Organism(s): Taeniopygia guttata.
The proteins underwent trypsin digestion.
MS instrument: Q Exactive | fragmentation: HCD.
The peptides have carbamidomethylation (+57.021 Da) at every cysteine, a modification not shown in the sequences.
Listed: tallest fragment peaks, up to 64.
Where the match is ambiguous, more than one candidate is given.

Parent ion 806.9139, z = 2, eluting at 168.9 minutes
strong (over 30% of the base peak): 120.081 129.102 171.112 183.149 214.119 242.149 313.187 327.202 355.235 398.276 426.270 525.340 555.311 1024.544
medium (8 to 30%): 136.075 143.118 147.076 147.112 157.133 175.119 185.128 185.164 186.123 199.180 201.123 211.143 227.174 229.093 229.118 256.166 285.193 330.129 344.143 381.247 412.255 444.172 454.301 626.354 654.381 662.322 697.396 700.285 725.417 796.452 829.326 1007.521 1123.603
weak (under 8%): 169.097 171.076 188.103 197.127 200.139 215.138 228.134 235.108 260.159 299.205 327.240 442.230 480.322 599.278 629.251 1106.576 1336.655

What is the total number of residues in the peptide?
A total of 17 residues.

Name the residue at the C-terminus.
Glycine [G].

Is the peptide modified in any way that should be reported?
No, nothing to report.

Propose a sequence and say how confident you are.
  VAAALVEAANNVDDLAG | 99%

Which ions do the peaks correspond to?
y2	147.076
y3	260.159
b2	171.112
b3	242.149
b4	313.187
b5	426.270
b6	525.340
b7	654.381
b8	725.417
b9	796.452
b11	1024.544
b12	1123.603
b11-NH3	1007.521
b12-NH3	1106.576
a2	143.118
a4	285.193
a5	398.276
AL-CO internal	157.133
AL internal	185.128
NV-CO internal	186.123
VE-CO internal	201.123
NV internal	214.119
NN internal	229.093
VE internal	229.118
AAL internal	256.166
AAAL internal	327.202
VDD internal	330.129
DDL internal	344.143
AALV internal	355.235
NVDD internal	444.172

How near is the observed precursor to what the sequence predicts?
Theoretical m/z = 806.9125, thus error = +1.8 ppm.